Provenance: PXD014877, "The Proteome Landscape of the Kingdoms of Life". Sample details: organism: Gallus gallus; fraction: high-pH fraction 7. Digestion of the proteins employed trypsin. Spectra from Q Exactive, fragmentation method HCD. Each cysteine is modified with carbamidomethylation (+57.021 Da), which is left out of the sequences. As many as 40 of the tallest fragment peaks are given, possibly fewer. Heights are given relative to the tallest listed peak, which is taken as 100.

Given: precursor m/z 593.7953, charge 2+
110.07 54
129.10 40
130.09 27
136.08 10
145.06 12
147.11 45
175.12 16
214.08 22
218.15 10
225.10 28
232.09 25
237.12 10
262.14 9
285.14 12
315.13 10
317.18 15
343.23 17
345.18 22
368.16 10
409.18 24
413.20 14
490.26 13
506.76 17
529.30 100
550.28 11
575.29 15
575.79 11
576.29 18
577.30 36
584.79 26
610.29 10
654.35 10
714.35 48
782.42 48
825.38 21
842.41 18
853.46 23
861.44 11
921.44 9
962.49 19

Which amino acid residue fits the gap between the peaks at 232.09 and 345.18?
Gap 113.09: leucine or isoleucine (L/I), residue mass 113.08.

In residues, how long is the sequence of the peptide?
The peptide is 13 residues long.

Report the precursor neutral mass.
1185.576 Da, where the mass equals 2 times (m/z − 1.00728).

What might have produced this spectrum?
SSGLQHSGAGSAK (99%)

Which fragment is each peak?
Imm-H (110.07), y1-H2O (129.10), y1-NH3 (130.09), internal SG (145.06), y1 (147.11), b3-H2O (214.08), y2 (218.15), internal HS (225.10), b3 (232.09), y6-NH3(2+) (237.12), a4 (317.18), b4 (345.18), b9(2+) (413.20), y6 (490.26), y11(2+) (506.76), y12(2+) (550.28), y7 (577.30), p-H2O(2+) (584.79), b6 (610.29), y8 (714.35), b9 (825.38), y9 (842.41)